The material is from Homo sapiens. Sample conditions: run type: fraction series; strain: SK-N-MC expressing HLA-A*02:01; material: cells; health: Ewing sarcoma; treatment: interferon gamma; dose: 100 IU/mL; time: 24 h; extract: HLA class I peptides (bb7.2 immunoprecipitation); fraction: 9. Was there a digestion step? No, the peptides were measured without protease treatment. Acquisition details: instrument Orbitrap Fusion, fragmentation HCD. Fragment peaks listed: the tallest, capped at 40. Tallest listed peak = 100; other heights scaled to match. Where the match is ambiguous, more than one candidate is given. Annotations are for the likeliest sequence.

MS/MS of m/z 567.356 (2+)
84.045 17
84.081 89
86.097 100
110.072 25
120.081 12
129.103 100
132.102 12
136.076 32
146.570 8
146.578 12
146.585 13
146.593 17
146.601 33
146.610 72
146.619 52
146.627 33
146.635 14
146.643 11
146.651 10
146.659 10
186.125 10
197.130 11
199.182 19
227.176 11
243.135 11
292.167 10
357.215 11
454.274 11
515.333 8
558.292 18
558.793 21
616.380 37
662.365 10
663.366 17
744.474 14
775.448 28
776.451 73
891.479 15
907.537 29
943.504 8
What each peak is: Q-NH3 immonium at 84.05 | K-NH3 immonium at 84.08 | L/I immonium at 86.10 | y1 at 132.10 | Y immonium at 136.08 | a2 at 199.18 | b2 at 227.18 | y7^2 at 454.27 | y4 at 515.33 | y5 at 616.38 | y6 at 744.47 | y7 at 907.54
Best match: LLYKTVQRL
Posterior probability: 99%
Formula: C53H92N14O13
Calculated mass: 1132.6968 Da
Matched intensity: 36%
Bond coverage: 5 of 8
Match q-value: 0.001
Precursor neutral mass: 1132.697 Da
Residues the ladder does not order: V6-R8